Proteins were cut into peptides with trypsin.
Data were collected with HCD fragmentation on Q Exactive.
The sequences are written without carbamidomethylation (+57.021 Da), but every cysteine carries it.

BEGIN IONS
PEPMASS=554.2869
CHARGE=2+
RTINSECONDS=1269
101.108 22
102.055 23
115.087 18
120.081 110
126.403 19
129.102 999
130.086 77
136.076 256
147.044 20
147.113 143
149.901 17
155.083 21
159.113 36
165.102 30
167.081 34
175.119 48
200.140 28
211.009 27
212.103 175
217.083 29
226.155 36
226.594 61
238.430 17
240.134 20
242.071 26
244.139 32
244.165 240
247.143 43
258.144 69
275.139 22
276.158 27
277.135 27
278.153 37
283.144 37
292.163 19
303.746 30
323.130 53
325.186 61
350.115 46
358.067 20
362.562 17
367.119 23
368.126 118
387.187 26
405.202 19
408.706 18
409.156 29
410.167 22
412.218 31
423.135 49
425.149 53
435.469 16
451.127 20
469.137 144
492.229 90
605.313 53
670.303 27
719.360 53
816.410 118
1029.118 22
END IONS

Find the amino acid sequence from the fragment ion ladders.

Precursor m/z 554.2869 at 2+ works out to 1106.559 Da neutral mass.

With water plus a proton (19.018) as the starting point, the y ladder from the C-terminus reads:
y1 147.113: +128.095 = K
y2 276.158: +129.045 = E
y3 405.202: +129.044 = E
y4 492.229: +87.027 = S
y5 605.313: +113.084 = L/I
y6 719.360: +114.047 = N
y7 816.410: +97.050 = P
Last y ion to MH+: 291.16 = tentatively K + Y, order unknown

Sequence with mass gaps: [291.16 Da]PNLSEEK. Mass does not tell L from I, so L stands for either.

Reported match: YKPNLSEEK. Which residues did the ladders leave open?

YK weighs 291.158, for the gap of 291.16.
Total: 1106.561 Da calculated, 1106.559 Da from the precursor.

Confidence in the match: 99%
Fragment annotation: imm. K = 101.108; imm. E = 102.055; y1-H2O = 129.102; y1-NH3 = 130.086; imm. Y = 136.076; y1 = 147.113; y2-H2O = 258.144; b2-NH3 = 275.139; y2 = 276.158; b2 = 292.163; int. PNL = 325.186; y3-H2O = 387.187; y3 = 405.202; y7²⁺ = 408.706; int. PNLS = 412.218; y4 = 492.229; y5 = 605.313; int. PNLSEE = 670.303; y6 = 719.360; y7 = 816.410